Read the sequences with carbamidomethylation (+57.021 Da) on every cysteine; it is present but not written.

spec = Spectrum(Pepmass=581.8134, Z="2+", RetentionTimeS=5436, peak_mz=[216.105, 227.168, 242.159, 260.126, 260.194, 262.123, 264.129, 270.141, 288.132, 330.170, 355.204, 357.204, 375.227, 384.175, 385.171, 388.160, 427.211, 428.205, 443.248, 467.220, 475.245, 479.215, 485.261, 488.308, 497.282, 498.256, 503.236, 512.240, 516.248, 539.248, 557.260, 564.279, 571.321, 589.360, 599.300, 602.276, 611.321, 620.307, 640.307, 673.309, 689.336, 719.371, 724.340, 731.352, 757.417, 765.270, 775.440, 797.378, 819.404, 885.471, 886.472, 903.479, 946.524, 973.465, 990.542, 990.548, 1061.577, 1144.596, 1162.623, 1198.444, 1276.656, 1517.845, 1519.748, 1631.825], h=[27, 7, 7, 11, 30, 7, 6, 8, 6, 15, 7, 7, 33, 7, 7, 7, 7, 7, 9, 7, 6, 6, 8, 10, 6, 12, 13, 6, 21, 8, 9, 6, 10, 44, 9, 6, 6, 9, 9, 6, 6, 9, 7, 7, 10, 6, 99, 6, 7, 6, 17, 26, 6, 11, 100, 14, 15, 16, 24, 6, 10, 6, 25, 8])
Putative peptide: TASQWTIDLK 0.99
Modifications: none
Chemical formula: C52H83N13O17
Precursor mass error: +8.0 ppm
Matched intensity: 53%
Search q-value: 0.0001
Measured neutral mass: 1161.612 Da
Fragment assignments:
260.194 → y2 +LK
375.227 → y3 +D
488.308 → y4 +I
589.360 → y5 +T
775.440 → y6 +W
903.479 → y7 +Q
990.542 → y8 +S
1061.577 → y9 +A
260.126 → b3 +TAS
757.417 → y6-H2O
885.471 → y7-H2O
886.472 → y7-NH3
443.248 → y7-H2O^2
1162.623 → precursor
330.170 → TID internal
516.248 → WTID internal

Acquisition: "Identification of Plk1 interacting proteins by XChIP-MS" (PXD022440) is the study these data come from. Organism(s): Xenopus laevis. Formaldehyde cross-linked nuclei, sonication, immunoprecipitation with anti-Plk1 or pre-immune serum on protein A Sepharose, short SDS-PAGE, in-gel trypsin digestion; nanoRSLC C18 75 cm, 180 min gradient, TripleTOF 4600, DDA top 20 CID. The sample: material: chromatin immunoprecipitate from sperm nuclei replicated in egg extract; extract: formaldehyde cross-linked chromatin immunoprecipitation, in-gel tryptic digest. Enzymatic digestion was performed using trypsin. These spectra were measured on TripleTOF 4600.